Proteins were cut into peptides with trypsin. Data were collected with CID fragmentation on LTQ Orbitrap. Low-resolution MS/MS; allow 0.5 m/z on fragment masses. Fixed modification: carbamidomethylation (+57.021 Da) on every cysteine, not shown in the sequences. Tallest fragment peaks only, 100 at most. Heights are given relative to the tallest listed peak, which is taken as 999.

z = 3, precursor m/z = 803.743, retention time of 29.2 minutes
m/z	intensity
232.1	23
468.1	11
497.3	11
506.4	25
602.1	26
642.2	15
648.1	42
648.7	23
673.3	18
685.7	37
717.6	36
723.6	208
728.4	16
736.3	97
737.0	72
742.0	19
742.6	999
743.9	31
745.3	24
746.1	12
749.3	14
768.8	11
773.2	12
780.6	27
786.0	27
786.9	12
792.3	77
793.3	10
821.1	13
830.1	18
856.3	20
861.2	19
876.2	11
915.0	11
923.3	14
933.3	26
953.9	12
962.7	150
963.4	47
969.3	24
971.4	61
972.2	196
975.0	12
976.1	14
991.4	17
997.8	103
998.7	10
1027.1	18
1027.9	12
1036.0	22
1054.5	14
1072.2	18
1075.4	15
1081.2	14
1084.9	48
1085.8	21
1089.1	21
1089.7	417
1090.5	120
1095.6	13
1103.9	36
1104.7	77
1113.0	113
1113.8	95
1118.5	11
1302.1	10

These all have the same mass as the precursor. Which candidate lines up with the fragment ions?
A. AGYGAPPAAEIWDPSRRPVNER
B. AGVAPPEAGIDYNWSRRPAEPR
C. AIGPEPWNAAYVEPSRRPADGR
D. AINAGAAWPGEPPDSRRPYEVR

C fits best.

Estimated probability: 99%
Annotation:
- 232.1: y2
- 506.4: y9^2+
- 971.4: y17^2+
- 648.1: y17^3+
- 1036.0: y18^2+
- 1084.9: y19^2+
- 723.6: y19^3+
- 1113.0: y20^2+
- 742.6: y20^3+
- 1089.7: b20^2+
- 962.7: y17-H2O^2+